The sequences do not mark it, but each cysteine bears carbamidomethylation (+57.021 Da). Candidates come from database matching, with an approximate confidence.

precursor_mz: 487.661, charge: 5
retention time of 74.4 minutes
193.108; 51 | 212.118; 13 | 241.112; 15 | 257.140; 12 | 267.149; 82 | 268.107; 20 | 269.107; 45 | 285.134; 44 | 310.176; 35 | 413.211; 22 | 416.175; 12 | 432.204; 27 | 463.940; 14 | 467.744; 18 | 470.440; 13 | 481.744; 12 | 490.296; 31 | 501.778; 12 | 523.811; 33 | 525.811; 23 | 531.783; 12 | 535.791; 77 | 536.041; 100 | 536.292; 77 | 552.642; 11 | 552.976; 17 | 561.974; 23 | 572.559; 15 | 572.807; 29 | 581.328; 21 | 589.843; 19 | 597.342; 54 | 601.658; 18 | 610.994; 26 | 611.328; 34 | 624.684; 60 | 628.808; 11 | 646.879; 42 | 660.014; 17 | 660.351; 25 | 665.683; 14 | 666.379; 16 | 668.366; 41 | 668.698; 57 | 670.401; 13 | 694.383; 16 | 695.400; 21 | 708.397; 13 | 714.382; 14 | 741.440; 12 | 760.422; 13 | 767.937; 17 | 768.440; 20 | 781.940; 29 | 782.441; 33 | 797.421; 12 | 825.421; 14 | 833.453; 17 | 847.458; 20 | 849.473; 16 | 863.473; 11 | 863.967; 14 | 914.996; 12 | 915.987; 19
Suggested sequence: FFHMPR[+28.0313]FQHQAPR[+28.0313]QLFYK
Chance of being right: 35%
Marked peaks: 267.149 = a2, 310.176 = y2, 416.175 = int FHM, 432.204 = b3, 490.296 = y7++, 525.811 = y8++, 581.328 = y9-NH3++, 589.843 = y9++, 624.684 = y14+++, 628.808 = b9++, 660.014 = b15+++, 660.351 = b15+++ iso1, 668.366 = y15+++, 668.698 = y15+++ iso1, 670.401 = int PR[+28.0313]QLF, 694.383 = int PR[+28.0313]FQH

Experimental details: The sample under study is from Homo sapiens. The protease here was trypsin. Tandem mass spectra were obtained by HCD.